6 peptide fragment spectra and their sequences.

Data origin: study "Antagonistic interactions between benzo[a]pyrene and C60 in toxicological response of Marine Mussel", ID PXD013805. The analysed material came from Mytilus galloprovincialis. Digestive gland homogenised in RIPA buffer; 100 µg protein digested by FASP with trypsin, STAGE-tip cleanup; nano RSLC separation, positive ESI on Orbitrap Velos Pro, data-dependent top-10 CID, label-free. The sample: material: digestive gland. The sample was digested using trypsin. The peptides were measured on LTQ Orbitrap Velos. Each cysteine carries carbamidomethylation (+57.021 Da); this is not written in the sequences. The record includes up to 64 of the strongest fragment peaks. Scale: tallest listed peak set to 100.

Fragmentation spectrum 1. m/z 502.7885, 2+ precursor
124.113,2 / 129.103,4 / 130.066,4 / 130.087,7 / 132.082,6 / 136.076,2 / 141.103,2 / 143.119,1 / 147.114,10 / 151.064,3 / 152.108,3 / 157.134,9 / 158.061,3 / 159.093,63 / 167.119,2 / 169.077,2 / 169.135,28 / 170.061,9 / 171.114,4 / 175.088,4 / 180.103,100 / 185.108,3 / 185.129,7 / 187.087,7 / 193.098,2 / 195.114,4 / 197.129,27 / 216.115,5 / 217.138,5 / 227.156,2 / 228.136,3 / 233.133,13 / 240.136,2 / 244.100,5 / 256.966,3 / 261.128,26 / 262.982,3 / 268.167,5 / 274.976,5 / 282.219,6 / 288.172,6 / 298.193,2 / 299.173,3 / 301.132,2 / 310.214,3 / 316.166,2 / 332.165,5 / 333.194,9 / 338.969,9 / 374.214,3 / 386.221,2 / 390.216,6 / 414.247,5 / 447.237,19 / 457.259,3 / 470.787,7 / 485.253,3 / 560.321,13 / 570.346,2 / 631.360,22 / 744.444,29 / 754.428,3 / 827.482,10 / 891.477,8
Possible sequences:
#1 IM(+15.99)IAIGGWK (high)
PTMs: oxidation on M2
Elemental formula: C47H77N11O11S
Error: +9.9 ppm
Explained intensity: 51%
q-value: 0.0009
Protein's organism: Mytilus galloprovincialis
Fragment matches:
124.113,2 unassigned / 129.103,4 y1-18 / 130.066,4 unassigned / 130.087,7 y1-17 / 132.082,6 unassigned / 136.076,2 unassigned / 141.103,2 unassigned / 143.119,1 unassigned / 147.114,10 y1 / 151.064,3 unassigned / 152.108,3 unassigned / 157.134,9 unassigned / 158.061,3 unassigned / 159.093,63 immonium W / 167.119,2 unassigned / 169.077,2 unassigned / 169.135,28 unassigned / 170.061,9 unassigned / 171.114,4 unassigned / 175.088,4 unassigned / 180.103,100 unassigned / 185.108,3 unassigned / 185.129,7 unassigned / 187.087,7 unassigned / 193.098,2 unassigned / 195.114,4 unassigned / 197.129,27 b2-64 / 216.115,5 unassigned / 217.138,5 unassigned / 227.156,2 unassigned / 228.136,3 int IGG / 233.133,13 a2 / 240.136,2 unassigned / 244.100,5 unassigned / 256.966,3 unassigned / 261.128,26 b2 / 262.982,3 unassigned / 268.167,5 unassigned / 274.976,5 unassigned / 282.219,6 unassigned / 288.172,6 unassigned / 298.193,2 unassigned / 299.173,3 int AIGG / 301.132,2 int GGW / 310.214,3 b3-64 / 316.166,2 y2-17 / 332.165,5 int M(+15.99)IA / 333.194,9 y2 / 338.969,9 unassigned / 374.214,3 b3 / 386.221,2 unassigned / 390.216,6 y3 / 414.247,5 unassigned / 447.237,19 y4 / 457.259,3 unassigned / 470.787,7 precursor-64^2 / 485.253,3 unassigned / 560.321,13 y5 / 570.346,2 unassigned / 631.360,22 y6 / 744.444,29 y7 / 754.428,3 unassigned / 827.482,10 y8-64 / 891.477,8 y8

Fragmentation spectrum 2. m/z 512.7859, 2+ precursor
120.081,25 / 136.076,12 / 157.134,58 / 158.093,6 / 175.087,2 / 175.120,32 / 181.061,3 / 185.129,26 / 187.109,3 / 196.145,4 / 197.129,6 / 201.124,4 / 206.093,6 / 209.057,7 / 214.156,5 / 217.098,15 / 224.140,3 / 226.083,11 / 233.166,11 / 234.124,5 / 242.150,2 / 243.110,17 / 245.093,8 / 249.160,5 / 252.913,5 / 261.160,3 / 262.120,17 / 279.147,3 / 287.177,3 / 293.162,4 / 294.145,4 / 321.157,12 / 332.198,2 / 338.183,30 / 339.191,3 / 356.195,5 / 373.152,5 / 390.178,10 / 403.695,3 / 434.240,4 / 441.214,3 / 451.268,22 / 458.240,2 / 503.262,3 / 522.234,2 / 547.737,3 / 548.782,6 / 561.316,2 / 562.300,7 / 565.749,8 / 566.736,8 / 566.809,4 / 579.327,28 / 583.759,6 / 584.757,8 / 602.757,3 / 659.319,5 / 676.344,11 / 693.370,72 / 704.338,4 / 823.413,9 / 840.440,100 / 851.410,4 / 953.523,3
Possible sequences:
#1 ALFNQLYR (high)
PTMs: none
Elemental formula: C48H73N13O12
Error: +6.9 ppm
Explained intensity: 76%
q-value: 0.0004
Protein's organism: Mytilus galloprovincialis
Fragment matches:
120.081,25 immonium F / 136.076,12 immonium Y / 157.134,58 a2 / 158.093,6 y1-17 / 175.087,2 unassigned / 175.120,32 y1 / 181.061,3 unassigned / 185.129,26 b2 / 187.109,3 unassigned / 196.145,4 unassigned / 197.129,6 unassigned / 201.124,4 unassigned / 206.093,6 unassigned / 209.057,7 unassigned / 214.156,5 int QL-28 / 217.098,15 unassigned / 224.140,3 unassigned / 226.083,11 unassigned / 233.166,11 int LF-28 / 234.124,5 int FN-28 / 242.150,2 int QL / 243.110,17 int NQ / 245.093,8 unassigned / 249.160,5 unassigned / 252.913,5 unassigned / 261.160,3 int LF / 262.120,17 int FN / 279.147,3 unassigned / 287.177,3 unassigned / 293.162,4 unassigned / 294.145,4 unassigned / 321.157,12 y2-17 / 332.198,2 b3 / 338.183,30 y2 / 339.191,3 unassigned / 356.195,5 int NQL / 373.152,5 unassigned / 390.178,10 int FNQ / 403.695,3 unassigned / 434.240,4 y3-17 / 441.214,3 unassigned / 451.268,22 y3 / 458.240,2 unassigned / 503.262,3 int LFNQ / 522.234,2 unassigned / 547.737,3 unassigned / 548.782,6 unassigned / 561.316,2 y4-18 / 562.300,7 y4-17 / 565.749,8 unassigned / 566.736,8 unassigned / 566.809,4 unassigned / 579.327,28 y4 / 583.759,6 unassigned / 584.757,8 unassigned / 602.757,3 unassigned / 659.319,5 unassigned / 676.344,11 y5-17 / 693.370,72 y5 / 704.338,4 unassigned / 823.413,9 y6-17 / 840.440,100 y6 / 851.410,4 unassigned / 953.523,3 y7

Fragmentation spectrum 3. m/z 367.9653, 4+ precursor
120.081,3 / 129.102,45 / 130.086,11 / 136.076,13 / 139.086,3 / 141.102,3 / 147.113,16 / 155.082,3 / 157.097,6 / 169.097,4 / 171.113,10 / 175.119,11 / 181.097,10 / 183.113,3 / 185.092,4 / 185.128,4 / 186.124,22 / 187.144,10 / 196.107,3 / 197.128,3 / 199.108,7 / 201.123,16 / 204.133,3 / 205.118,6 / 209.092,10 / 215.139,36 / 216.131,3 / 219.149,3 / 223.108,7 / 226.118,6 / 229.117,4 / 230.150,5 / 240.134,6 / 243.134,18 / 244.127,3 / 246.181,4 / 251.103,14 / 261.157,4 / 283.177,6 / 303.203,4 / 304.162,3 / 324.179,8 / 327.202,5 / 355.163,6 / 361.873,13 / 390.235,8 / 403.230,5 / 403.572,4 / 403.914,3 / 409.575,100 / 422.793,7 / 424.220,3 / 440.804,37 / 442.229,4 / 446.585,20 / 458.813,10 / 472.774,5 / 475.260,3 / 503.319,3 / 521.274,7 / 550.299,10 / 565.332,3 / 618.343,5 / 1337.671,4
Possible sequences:
#1 IEPGKPTKDLSGVK (high)
PTMs: none
Elemental formula: C65H113N17O21
Error: +1.6 ppm
Explained intensity: 45%
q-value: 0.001
Protein's organism: Mytilus galloprovincialis
Fragment matches:
120.081,3 unassigned / 129.102,45 y1-18 / 130.086,11 y1-17 / 136.076,13 unassigned / 139.086,3 unassigned / 141.102,3 unassigned / 147.113,16 y1 / 155.082,3 unassigned / 157.097,6 unassigned / 169.097,4 unassigned / 171.113,10 unassigned / 175.119,11 unassigned / 181.097,10 unassigned / 183.113,3 unassigned / 185.092,4 unassigned / 185.128,4 unassigned / 186.124,22 unassigned / 187.144,10 unassigned / 196.107,3 unassigned / 197.128,3 unassigned / 199.108,7 unassigned / 201.123,16 unassigned / 204.133,3 unassigned / 205.118,6 unassigned / 209.092,10 unassigned / 215.139,36 a2 / 216.131,3 unassigned / 219.149,3 unassigned / 223.108,7 unassigned / 226.118,6 int SGV-18 / 229.117,4 unassigned / 230.150,5 unassigned / 240.134,6 unassigned / 243.134,18 b2 / 244.127,3 int SGV / 246.181,4 y2 / 251.103,14 unassigned / 261.157,4 unassigned / 283.177,6 int PGK / 303.203,4 y3 / 304.162,3 unassigned / 324.179,8 unassigned / 327.202,5 int KPT / 355.163,6 unassigned / 361.873,13 unassigned / 390.235,8 y4 / 403.230,5 unassigned / 403.572,4 unassigned / 403.914,3 unassigned / 409.575,100 y12^3 / 422.793,7 unassigned / 424.220,3 unassigned / 440.804,37 unassigned / 442.229,4 int PTKD / 446.585,20 unassigned / 458.813,10 unassigned / 472.774,5 y9^2 / 475.260,3 unassigned / 503.319,3 y5 / 521.274,7 unassigned / 550.299,10 unassigned / 565.332,3 y11^2 / 618.343,5 y6 / 1337.671,4 unassigned

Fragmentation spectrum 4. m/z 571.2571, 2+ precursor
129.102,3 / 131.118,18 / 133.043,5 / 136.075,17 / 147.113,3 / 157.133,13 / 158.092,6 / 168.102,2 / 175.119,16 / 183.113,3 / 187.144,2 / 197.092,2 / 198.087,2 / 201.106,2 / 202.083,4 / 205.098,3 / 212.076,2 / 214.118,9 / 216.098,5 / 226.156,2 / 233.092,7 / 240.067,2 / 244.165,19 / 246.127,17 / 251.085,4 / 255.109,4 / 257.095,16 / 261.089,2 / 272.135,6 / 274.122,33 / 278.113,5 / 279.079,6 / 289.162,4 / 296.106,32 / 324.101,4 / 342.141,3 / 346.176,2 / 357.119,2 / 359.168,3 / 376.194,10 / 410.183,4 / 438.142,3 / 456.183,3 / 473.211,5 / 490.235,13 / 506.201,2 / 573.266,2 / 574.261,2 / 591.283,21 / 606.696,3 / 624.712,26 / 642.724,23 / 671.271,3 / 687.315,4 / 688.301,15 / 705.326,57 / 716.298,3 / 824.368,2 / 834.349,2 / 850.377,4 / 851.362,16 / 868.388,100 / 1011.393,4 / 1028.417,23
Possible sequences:
#1 LCYNTNSNR (high)
PTMs: only the fixed ones
Elemental formula: C45H72N16O17S
Error: +1.3 ppm
Explained intensity: 69%
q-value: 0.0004
Protein's organism: Mytilus galloprovincialis
Fragment matches:
129.102,3 unassigned / 131.118,18 unassigned / 133.043,5 immonium C(cam) / 136.075,17 immonium Y / 147.113,3 unassigned / 157.133,13 unassigned / 158.092,6 y1-17 / 168.102,2 unassigned / 175.119,16 y1 / 183.113,3 unassigned / 187.144,2 unassigned / 197.092,2 unassigned / 198.087,2 int NT-18 / 201.106,2 unassigned / 202.083,4 int NS / 205.098,3 unassigned / 212.076,2 unassigned / 214.118,9 unassigned / 216.098,5 int NT / 226.156,2 unassigned / 233.092,7 unassigned / 240.067,2 unassigned / 244.165,19 unassigned / 246.127,17 a2 / 251.085,4 unassigned / 255.109,4 unassigned / 257.095,16 unassigned / 261.089,2 unassigned / 272.135,6 y2-17 / 274.122,33 b2 / 278.113,5 int YN / 279.079,6 unassigned / 289.162,4 y2 / 296.106,32 int CY-28 / 324.101,4 int CY / 342.141,3 unassigned / 346.176,2 unassigned / 357.119,2 unassigned / 359.168,3 y3-17 / 376.194,10 y3 / 410.183,4 unassigned / 438.142,3 int CYN / 456.183,3 unassigned / 473.211,5 y4-17 / 490.235,13 y4 / 506.201,2 y8-17^2 / 573.266,2 y5-18 / 574.261,2 y5-17 / 591.283,21 y5 / 606.696,3 unassigned / 624.712,26 unassigned / 642.724,23 unassigned / 671.271,3 unassigned / 687.315,4 y6-18 / 688.301,15 y6-17 / 705.326,57 y6 / 716.298,3 unassigned / 824.368,2 unassigned / 834.349,2 unassigned / 850.377,4 y7-18 / 851.362,16 y7-17 / 868.388,100 y7 / 1011.393,4 y8-17 / 1028.417,23 y8

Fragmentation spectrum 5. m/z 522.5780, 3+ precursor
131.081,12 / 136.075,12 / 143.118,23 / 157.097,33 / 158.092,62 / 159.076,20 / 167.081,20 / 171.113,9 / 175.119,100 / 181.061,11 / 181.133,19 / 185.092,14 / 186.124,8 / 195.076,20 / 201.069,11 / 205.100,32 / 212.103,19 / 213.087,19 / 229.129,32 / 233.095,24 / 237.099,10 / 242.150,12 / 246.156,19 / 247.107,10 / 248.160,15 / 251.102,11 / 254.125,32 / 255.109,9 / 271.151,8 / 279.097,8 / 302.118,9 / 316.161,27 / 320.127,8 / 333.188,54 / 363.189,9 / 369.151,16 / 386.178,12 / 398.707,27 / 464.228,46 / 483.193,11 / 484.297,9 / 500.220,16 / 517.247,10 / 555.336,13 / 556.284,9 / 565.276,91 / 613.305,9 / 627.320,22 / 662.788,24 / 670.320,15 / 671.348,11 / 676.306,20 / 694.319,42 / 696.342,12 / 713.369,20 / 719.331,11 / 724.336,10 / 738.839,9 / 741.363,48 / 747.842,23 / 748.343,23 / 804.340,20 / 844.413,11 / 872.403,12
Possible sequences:
#1 AGLNRDNMETMSAR (high)
PTMs: none
Elemental formula: C60H104N22O23S2
Error: +2.3 ppm
Explained intensity: 66%
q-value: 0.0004
Protein's organism: Mytilus galloprovincialis
Fragment matches:
131.081,12 int SA-28 / 136.075,12 unassigned / 143.118,23 int GL-28 / 157.097,33 unassigned / 158.092,62 y1-17 / 159.076,20 int SA / 167.081,20 unassigned / 171.113,9 int GL / 175.119,100 y1 / 181.061,11 unassigned / 181.133,19 unassigned / 185.092,14 unassigned / 186.124,8 unassigned / 195.076,20 unassigned / 201.069,11 unassigned / 205.100,32 int TM-28 / 212.103,19 unassigned / 213.087,19 unassigned / 229.129,32 y2-17 / 233.095,24 int TM / 237.099,10 unassigned / 242.150,12 b3 / 246.156,19 y2 / 247.107,10 unassigned / 248.160,15 unassigned / 251.102,11 unassigned / 254.125,32 unassigned / 255.109,9 unassigned / 271.151,8 int NR / 279.097,8 unassigned / 302.118,9 int TMS-18 / 316.161,27 y3-17 / 320.127,8 int TMS / 333.188,54 y3 / 363.189,9 unassigned / 369.151,16 unassigned / 386.178,12 int NRD / 398.707,27 unassigned / 464.228,46 y4 / 483.193,11 unassigned / 484.297,9 unassigned / 500.220,16 int NRDN / 517.247,10 unassigned / 555.336,13 unassigned / 556.284,9 unassigned / 565.276,91 y5 / 613.305,9 unassigned / 627.320,22 b6 / 662.788,24 y11^2 / 670.320,15 unassigned / 671.348,11 unassigned / 676.306,20 y6-18 / 694.319,42 y6 / 696.342,12 unassigned / 713.369,20 a7 / 719.331,11 y12^2 / 724.336,10 b7-17 / 738.839,9 y13-18^2 / 741.363,48 b7 / 747.842,23 y13^2 / 748.343,23 y13^2 13C / 804.340,20 unassigned / 844.413,11 a8 / 872.403,12 b8

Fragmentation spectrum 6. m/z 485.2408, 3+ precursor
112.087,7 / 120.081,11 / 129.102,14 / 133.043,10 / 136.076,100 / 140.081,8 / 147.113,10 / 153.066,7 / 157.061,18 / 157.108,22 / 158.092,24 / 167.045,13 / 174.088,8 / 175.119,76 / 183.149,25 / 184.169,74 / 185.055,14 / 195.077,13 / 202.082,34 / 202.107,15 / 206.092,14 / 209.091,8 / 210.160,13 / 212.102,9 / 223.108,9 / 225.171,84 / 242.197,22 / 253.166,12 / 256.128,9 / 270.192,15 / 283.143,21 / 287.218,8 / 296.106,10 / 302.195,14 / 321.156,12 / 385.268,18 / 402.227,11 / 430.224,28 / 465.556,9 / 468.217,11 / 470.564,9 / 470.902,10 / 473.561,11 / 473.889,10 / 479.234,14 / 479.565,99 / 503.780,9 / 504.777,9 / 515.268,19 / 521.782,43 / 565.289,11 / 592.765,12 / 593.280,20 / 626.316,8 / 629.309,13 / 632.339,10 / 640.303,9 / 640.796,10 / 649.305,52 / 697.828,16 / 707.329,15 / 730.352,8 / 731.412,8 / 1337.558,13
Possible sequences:
#1 RLCYNTNSNRR (high)
PTMs: only the fixed ones
Elemental formula: C57H96N24O19S
Error: +0.1 ppm
Explained intensity: 51%
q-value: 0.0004
Protein's organism: Mytilus galloprovincialis
Fragment matches:
112.087,7 immonium R-17 / 120.081,11 unassigned / 129.102,14 unassigned / 133.043,10 immonium C(cam) / 136.076,100 immonium Y / 140.081,8 unassigned / 147.113,10 unassigned / 153.066,7 unassigned / 157.061,18 unassigned / 157.108,22 y1-18 / 158.092,24 y1-17 / 167.045,13 unassigned / 174.088,8 int NS-28 / 175.119,76 y1 / 183.149,25 unassigned / 184.169,74 unassigned / 185.055,14 unassigned / 195.077,13 unassigned / 202.082,34 int NS / 202.107,15 unassigned / 206.092,14 unassigned / 209.091,8 unassigned / 210.160,13 unassigned / 212.102,9 unassigned / 223.108,9 unassigned / 225.171,84 unassigned / 242.197,22 a2 / 253.166,12 b2-17 / 256.128,9 unassigned / 270.192,15 b2 / 283.143,21 unassigned / 287.218,8 unassigned / 296.106,10 unassigned / 302.195,14 unassigned / 321.156,12 unassigned / 385.268,18 unassigned / 402.227,11 a3 / 430.224,28 b3 / 465.556,9 unassigned / 468.217,11 unassigned / 470.564,9 unassigned / 470.902,10 unassigned / 473.561,11 unassigned / 473.889,10 unassigned / 479.234,14 precursor-18^3 / 479.565,99 precursor-17^3 / 503.780,9 unassigned / 504.777,9 unassigned / 515.268,19 y4-17 / 521.782,43 unassigned / 565.289,11 a4 / 592.765,12 y9^2 / 593.280,20 b4 / 626.316,8 unassigned / 629.309,13 y5-17 / 632.339,10 unassigned / 640.303,9 b10^2 / 640.796,10 y10-17^2 / 649.305,52 y10^2 / 697.828,16 unassigned / 707.329,15 b5 / 730.352,8 y6-17 / 731.412,8 unassigned / 1337.558,13 unassigned